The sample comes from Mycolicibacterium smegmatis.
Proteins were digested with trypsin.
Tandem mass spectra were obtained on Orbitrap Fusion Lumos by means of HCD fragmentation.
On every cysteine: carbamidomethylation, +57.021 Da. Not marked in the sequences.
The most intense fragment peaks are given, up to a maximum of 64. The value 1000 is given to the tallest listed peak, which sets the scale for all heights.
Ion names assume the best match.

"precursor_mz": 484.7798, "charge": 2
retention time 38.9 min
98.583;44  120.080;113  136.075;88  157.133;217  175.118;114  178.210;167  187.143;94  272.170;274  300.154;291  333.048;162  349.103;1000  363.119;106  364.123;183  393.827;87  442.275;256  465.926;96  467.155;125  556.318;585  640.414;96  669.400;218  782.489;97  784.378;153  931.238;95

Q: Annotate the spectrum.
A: 556.318 = y5, 300.154 = b3, 272.170 = y2, 442.275 = y4, 669.400 = y6, 175.118 = y1, 782.489 = y7

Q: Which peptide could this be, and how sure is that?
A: ADLLNGIPR
Estimated confidence: 0.99

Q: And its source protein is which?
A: Mycobacterium tuberculosis paralogous family 11 (MSMEI_3821, I7GCF0), residues 2 to 10.

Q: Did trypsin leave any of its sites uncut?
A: No, none.

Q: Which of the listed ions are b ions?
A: b3.

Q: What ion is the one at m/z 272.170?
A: The ion at m/z 272.170 is y2, corresponding to the last 2 residues (PR), charge 1+.